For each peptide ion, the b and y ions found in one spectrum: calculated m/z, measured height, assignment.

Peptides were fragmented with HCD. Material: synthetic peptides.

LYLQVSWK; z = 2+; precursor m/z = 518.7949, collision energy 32
147.113:90 (y1)
277.155:370 (b2)
333.192:130 (y2)
380.721:30 (y6^2)
390.239:30 (b3)
420.224:260 (y3)
518.297:20 (b4)
519.293:280 (y4)
647.351:280 (y5)
704.398:50 (b6)
760.435:999 (y6)
923.499:330 (y7)

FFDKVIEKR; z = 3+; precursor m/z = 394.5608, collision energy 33
175.119:300 (y1)
273.174:20 (y4^2)
295.144:30 (b2)
303.214:569 (y2)
322.708:20 (y5^2)
386.756:290 (y6^2)
410.171:30 (b3)
432.257:380 (y3)
444.269:300 (y7^2)
517.803:270 (y8^2)
538.266:20 (b4)
545.341:999 (y4)
637.334:50 (b5)
644.409:859 (y5)
772.504:200 (y6)
887.531:90 (y7)

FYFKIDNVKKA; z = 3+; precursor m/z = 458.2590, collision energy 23
218.150:40 (y2)
280.182:40 (y5^2)
311.139:120 (b2)
346.245:30 (y3)
394.237:20 (y7^2)
407.710:10 (b6^2)
531.819:999 (y9^2)
559.356:20 (y5)
613.351:480 (y10^2)
674.383:30 (y6)
787.467:50 (y7)
814.413:20 (b6)

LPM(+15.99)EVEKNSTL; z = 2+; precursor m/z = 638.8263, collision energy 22
132.102:20 (y1)
211.144:60 (b2)
233.150:70 (y2)
320.182:20 (y3)
358.180:20 (b3)
434.225:20 (y4)
479.239:10 (b8^2)
487.222:60 (b4)
522.755:60 (b9^2)
533.758:220 (y9^2)
562.320:60 (y5)
573.279:300 (b10^2)
582.284:999 (y10^2)
586.291:110 (b5)
691.362:110 (y6)
715.333:120 (b6)
790.430:60 (y7)
843.428:30 (b7)
919.473:70 (y8)
957.471:20 (b8)
1044.503:80 (b9)
1066.509:100 (y9)
1145.551:20 (b10)
1163.561:20 (y10)

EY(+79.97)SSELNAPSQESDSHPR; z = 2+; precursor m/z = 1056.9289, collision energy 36
272.172:260 (y2)
373.080:50 (b2)
409.231:40 (y3)
460.112:50 (b3)
496.263:390 (y4)
570.257:40 (y10^2)
698.322:130 (y6)
827.364:60 (y7)
955.423:40 (y8)
1042.455:140 (y9)
1139.508:999 (y10)
1210.545:230 (y11)
1324.588:270 (y12)
1437.672:70 (y13)

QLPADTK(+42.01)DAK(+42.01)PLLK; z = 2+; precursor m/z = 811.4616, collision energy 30
147.113:50 (y1)
242.150:110 (b2)
260.197:70 (y2)
339.203:20 (b3)
373.281:10 (y3)
456.227:20 (b8^2)
470.334:350 (y4)
498.808:20 (y8^2)
549.332:20 (y9^2)
640.439:70 (y5)
642.364:10 (y11^2)
690.890:999 (y12^2)
711.476:110 (y6)
747.432:30 (y13^2)
826.503:170 (y7)
911.447:130 (b8)
996.609:100 (y8)
1097.656:120 (y9)
1152.589:10 (b10)
1212.683:120 (y10)
1283.721:70 (y11)
1380.773:360 (y12)

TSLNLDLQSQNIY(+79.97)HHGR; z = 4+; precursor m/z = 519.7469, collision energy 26
175.119:10 (y1)
189.087:100 (b2)
232.140:30 (y2)
369.199:30 (y3)
397.840:30 (y9^3)
416.214:120 (b4)
431.690:30 (y6^2)
440.526:20 (y10^3)
478.221:30 (y11^3)
488.711:170 (y7^2)
506.258:20 (y4)
529.298:90 (b5)
552.740:80 (y8^2)
592.272:30 (y14^3)
596.256:999 (y9^2)
644.325:280 (b6)
660.286:160 (y10^2)
716.828:200 (y11^2)
749.288:90 (y5)
757.409:30 (b7)
774.341:190 (y12^2)
830.883:80 (y13^2)
887.905:20 (y14^2)
976.415:20 (y7)